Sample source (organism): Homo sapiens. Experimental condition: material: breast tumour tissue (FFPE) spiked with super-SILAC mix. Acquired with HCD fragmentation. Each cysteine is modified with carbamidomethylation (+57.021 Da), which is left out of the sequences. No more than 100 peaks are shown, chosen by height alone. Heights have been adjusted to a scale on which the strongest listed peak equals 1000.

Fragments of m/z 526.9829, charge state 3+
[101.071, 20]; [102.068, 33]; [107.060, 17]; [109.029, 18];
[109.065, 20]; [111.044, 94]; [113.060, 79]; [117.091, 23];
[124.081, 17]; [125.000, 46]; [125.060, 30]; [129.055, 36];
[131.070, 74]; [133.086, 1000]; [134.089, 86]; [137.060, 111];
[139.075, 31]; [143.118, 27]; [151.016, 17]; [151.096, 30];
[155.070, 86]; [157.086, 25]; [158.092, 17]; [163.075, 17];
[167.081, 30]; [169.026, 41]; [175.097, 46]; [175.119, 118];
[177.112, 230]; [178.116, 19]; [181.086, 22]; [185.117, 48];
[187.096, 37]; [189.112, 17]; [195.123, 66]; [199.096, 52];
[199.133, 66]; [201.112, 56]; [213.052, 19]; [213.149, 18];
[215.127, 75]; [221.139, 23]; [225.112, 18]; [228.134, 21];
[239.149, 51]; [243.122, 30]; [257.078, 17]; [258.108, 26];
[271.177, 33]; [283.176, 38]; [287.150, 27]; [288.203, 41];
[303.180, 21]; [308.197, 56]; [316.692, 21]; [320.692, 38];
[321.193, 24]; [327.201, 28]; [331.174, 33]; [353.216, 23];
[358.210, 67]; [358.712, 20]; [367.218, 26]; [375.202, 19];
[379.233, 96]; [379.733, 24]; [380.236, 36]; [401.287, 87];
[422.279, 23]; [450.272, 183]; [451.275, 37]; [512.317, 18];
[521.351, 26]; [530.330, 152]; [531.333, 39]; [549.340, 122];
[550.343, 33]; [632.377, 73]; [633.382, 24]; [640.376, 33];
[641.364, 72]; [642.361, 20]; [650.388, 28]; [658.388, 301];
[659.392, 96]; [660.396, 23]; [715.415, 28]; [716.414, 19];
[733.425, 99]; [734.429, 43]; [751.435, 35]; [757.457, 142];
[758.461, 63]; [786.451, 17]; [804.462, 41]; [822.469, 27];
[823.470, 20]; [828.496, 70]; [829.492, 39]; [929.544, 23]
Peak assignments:
y1 +R: 175.119
y2 +L: 288.203
y3 +L: 401.287
y4 +E: 530.330
y5 +Q: 658.388
y6 +V: 757.457
y7 +A: 828.496
y8 +T: 929.544
b3 +PPL: 308.197
b4 +A: 379.233
b5 +A: 450.272
b6 +V: 549.340
b7 +T: 650.388
b8 +T: 751.435
b9 +A: 822.469
y1-NH3: 158.092
y2-NH3: 271.177
y4-H2O: 512.317
y5-H2O: 640.376
y5-NH3: 641.364
y5-H2O^2+: 320.692
b7-H2O: 632.377
b8-H2O: 733.425
b9-H2O: 804.462
a5: 422.279
internal PLAA: 353.216
Q immonium: 101.071
y5-H2O^2+ isotope: 321.193
b4 isotope: 380.236
b5 isotope: 451.275
y4 isotope: 531.333
b6 isotope: 550.343
b7-H2O isotope: 633.382
y5 isotope: 659.392
y5 2nd isotope: 660.396
b8-H2O isotope: 734.429
y6 isotope: 758.461
b9 isotope: 823.470
y7 isotope: 829.492
Candidates, best first:
1) PPLAAVTTAVQELLR (confidence 99%)
Modifications: none
Matched intensity: 42%
Backbone bonds with an ion: 12 of 14
Protein match: Superkiller complex protein 2 (SKIC2, Q15477)
Organism: Homo sapiens
Measured neutral mass: 1577.927 Da